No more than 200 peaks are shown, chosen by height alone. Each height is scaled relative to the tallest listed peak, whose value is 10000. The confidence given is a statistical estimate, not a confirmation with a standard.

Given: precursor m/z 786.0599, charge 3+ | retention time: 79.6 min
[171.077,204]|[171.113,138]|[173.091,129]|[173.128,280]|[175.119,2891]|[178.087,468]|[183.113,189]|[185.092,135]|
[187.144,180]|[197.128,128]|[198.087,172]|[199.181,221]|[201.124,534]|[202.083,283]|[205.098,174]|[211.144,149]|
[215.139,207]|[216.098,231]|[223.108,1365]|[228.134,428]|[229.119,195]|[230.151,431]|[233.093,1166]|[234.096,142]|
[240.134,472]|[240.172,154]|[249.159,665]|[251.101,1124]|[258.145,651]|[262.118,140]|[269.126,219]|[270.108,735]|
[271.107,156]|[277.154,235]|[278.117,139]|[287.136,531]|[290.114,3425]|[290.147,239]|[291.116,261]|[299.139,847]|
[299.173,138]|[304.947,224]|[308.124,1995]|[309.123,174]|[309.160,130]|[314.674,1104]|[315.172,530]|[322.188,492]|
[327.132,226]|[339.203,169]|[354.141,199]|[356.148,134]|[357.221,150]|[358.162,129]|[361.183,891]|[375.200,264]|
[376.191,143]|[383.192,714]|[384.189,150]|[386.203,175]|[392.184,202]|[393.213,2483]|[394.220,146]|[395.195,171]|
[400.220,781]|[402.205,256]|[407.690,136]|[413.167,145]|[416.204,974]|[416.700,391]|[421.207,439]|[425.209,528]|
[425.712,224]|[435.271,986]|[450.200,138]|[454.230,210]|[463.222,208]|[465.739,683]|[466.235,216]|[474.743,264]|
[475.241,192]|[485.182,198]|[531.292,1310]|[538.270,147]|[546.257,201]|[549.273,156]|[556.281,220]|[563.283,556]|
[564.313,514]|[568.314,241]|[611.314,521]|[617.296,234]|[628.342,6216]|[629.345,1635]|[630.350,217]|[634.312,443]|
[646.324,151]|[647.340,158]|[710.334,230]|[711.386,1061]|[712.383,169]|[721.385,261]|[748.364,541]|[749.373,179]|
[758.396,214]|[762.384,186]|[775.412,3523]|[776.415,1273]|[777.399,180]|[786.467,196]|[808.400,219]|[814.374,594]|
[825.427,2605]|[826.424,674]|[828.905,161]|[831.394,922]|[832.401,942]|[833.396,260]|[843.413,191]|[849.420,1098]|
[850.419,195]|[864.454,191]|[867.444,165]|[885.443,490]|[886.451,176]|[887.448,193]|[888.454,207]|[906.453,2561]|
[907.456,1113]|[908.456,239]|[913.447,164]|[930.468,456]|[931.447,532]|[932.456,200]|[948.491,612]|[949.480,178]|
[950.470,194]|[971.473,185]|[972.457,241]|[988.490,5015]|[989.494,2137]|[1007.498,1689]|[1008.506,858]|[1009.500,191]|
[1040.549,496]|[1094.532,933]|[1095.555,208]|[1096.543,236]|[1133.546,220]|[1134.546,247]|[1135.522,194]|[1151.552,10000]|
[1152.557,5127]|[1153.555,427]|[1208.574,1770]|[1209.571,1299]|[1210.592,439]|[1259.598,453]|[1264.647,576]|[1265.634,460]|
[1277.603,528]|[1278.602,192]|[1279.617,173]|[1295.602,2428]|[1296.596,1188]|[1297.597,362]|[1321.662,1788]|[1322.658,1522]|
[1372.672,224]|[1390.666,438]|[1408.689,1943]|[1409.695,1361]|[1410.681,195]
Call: [Carbamyl]-KDLYANTVLSGGSTMFPGIADR
ID confidence: 60%
Other possibilities: K[Carbamyl]DLYANTVLSGGSTMFPGIADR (25%)
Peak labels for the leading candidate:
m/z 175.119: y1+
m/z 290.147: y2+
m/z 361.183: y3+
m/z 531.292: y5+
m/z 628.342: y6+
m/z 314.674: y6++
m/z 775.412: y7+
m/z 906.453: y8+
m/z 1007.498: y9+
m/z 1094.532: y10+
m/z 1151.552: y11+
m/z 1208.574: y12+
m/z 1295.602: y13+
m/z 1408.689: y14+
m/z 287.136: b2+
m/z 400.220: b3+
m/z 563.283: b4+
m/z 748.364: b6+
m/z 849.420: b7+
m/z 425.209: b7++
m/z 474.743: b8++
m/z 913.447: b17++
m/z 611.314: y6-NH3+
m/z 1133.546: y11-H2O+
m/z 1277.603: y13-H2O+
m/z 269.126: b2-H2O+
m/z 270.108: b2-NH3+
m/z 383.192: b3-NH3+
m/z 546.257: b4-NH3+
m/z 617.296: b5-NH3+
m/z 831.394: b7-H2O+
m/z 416.204: b7-H2O++
m/z 416.700: b7-NH3++
m/z 930.468: b8-H2O+
m/z 931.447: b8-NH3+
m/z 465.739: b8-H2O++
m/z 466.235: b8-NH3++
m/z 171.113: int. GI
m/z 173.128: int. TV-CO
m/z 183.113: int. TV-H2O
m/z 198.087: int. NT-H2O
m/z 201.124: int. TV
m/z 202.083: int. SGG
m/z 216.098: int. NT
m/z 229.119: int. DL
m/z 240.134: int. LSG-H2O
m/z 249.159: int. LY-CO
m/z 258.145: int. LSG
m/z 277.154: int. LY
m/z 339.203: int. PGIA
m/z 386.203: int. ANTV
m/z 392.184: int. DLY
m/z 450.200: int. YANT
m/z 454.230: int. PGIAD
m/z 463.222: int. DLYA
m/z 425.712: b7++ M+1
m/z 475.241: b8++ M+1
m/z 629.345: y6+ M+1
m/z 630.350: y6+ M+2
m/z 749.373: b6+ M+1
m/z 776.415: y7+ M+1
m/z 832.401: b7-H2O+ M+1
m/z 850.419: b7+ M+1
m/z 907.456: y8+ M+1
m/z 908.456: y8+ M+2
m/z 932.456: b8-NH3+ M+1
m/z 1008.506: y9+ M+1
m/z 1134.546: y11-H2O+ M+1
m/z 1152.557: y11+ M+1
m/z 1153.555: y11+ M+2
m/z 1209.571: y12+ M+1
m/z 1278.602: y13-H2O+ M+1
m/z 1296.596: y13+ M+1
m/z 1297.597: y13+ M+2
m/z 1409.695: y14+ M+1

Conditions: Taxonomy: Dreissena polymorpha. Proteins were proteolysed with trypsin. The measurements were made on Q Exactive.